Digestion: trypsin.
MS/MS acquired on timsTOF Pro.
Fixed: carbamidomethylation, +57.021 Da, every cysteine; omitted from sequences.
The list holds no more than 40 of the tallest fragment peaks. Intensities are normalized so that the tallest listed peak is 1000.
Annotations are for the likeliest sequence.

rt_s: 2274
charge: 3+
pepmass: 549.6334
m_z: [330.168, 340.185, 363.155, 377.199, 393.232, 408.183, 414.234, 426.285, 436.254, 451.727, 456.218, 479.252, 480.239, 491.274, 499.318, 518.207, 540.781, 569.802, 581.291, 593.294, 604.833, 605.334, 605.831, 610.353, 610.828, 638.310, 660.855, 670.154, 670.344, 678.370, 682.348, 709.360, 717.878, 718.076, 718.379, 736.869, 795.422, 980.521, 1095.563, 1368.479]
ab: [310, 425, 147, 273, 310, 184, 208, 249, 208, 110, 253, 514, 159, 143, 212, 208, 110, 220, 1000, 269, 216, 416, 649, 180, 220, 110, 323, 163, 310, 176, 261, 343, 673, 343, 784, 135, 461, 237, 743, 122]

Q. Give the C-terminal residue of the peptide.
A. R, arginine.

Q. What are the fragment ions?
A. y5 = 581.291 | y13 2+ iso1 = 718.379 | y10 = 1095.563 | y13 2+ = 717.878 | y7 = 795.422 | y13-NH3 2+ = 709.360 | y3 = 393.232 | y6 = 682.348 | y9 = 980.521 | y11 2+ = 604.833 | LN(+0.98)GK internal = 414.234

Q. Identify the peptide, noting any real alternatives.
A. VIPELN(+0.98)GKLTGMAFR
How sure: 90%

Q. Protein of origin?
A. Glyceraldehyde-3-phosphate dehydrogenase (GAPDH, Q28554), residues 207 to 221; number of other genes with the same peptide: 3.

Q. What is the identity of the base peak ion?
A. m/z 581.291 is due to y5, that is, the last 5 residues (GMAFR), charge 1+.